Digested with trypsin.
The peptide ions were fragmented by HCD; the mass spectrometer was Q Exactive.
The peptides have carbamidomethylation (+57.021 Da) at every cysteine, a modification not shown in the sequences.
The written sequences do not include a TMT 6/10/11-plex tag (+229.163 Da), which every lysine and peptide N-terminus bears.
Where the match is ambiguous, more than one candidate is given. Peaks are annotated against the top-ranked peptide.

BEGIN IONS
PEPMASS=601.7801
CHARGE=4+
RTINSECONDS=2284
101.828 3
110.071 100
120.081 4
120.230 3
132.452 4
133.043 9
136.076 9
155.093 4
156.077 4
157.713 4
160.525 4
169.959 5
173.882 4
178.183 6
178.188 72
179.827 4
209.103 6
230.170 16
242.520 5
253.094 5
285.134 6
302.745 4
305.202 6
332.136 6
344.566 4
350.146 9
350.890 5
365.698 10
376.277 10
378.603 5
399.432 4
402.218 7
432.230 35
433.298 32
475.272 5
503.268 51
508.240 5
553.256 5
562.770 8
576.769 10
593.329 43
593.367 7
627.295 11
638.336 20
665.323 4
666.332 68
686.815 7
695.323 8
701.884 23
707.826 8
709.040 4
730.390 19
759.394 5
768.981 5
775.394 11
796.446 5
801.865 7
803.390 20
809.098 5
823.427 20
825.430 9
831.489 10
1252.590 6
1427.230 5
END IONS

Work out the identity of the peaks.
- 110.071: immonium H
- 120.081: immonium F
- 133.043: immonium C(cam)
- 136.076: immonium Y
- 230.170: whole tag
- 253.094: internal DH
- 285.134: internal HF
- 350.146: internal HPD
- 365.698: y4++
- 376.277: y1
- 432.230: b2
- 433.298: y2
- 475.272: a3
- 503.268: b3
- 508.240: b7++
- 553.256: y7++
- 576.769: b8++
- 593.329: y3
- 638.336: a4
- 666.332: b4
- 686.815: y9-NH3++
- 695.323: y9++
- 730.390: y4
- 775.394: a5
- 803.390: b5
- 1252.590: y8

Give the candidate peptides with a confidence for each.
SDAYHPDHFNCTHCGK
Estimated confidence: 0.99

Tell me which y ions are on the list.
y1, y2, y3, y4, y7, y8 and y9.

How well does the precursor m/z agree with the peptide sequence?
The theoretical m/z is 601.7795, which gives an error of +0.9 ppm.